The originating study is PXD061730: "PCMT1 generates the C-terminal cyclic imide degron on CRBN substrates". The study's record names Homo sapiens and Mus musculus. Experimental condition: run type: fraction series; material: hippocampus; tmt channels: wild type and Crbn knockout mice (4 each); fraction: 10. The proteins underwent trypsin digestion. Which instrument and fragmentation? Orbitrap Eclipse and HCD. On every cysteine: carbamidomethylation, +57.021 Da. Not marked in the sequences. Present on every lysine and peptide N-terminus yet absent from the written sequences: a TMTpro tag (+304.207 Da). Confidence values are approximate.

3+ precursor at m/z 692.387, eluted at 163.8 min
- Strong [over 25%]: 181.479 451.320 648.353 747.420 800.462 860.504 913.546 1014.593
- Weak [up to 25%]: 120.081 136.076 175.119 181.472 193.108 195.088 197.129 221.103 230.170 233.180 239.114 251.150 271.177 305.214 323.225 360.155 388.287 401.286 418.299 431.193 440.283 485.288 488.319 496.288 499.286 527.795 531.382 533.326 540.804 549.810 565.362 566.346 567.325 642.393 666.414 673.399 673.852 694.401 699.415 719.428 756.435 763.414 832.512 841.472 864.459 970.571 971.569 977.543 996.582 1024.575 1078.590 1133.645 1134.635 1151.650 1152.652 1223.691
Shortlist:
1. IDDVLHTLTGAM[Oxidation]SLLR: 0.99
Molecular formula: C84[13C]7H156N22[15N]2O28S
Calculated monoisotopic mass: 2074.1417 Da
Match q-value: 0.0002
Precursor neutral mass: 2074.139 Da
Order taken from the database: G10-M12
Identified fragments: 175.119 is y1, 221.103 is internal-HT-H2O, 239.114 is internal-HT, 251.150 is internal-LH, 271.177 is y2-NH3, 305.214 is intact tag, 401.286 is y3, 418.299 is b1, 488.319 is y4, 499.286 is b6 2+, 533.326 is b2, 540.804 is b7-H2O 2+, 549.810 is b7 2+, 642.393 is y6-CH4SO, 648.353 is b3, 699.415 is y7-CH4SO, 719.428 is a4, 747.420 is b4, 763.414 is y7, 800.462 is y8-CH4SO, 832.512 is a5, 860.504 is b5, 864.459 is y8, 913.546 is y9-CH4SO, 977.543 is y9, 1014.593 is y10-CH4SO, 1078.590 is y10, 1151.650 is y11-CH4SO, 1152.652 is y11-CH4SO isotope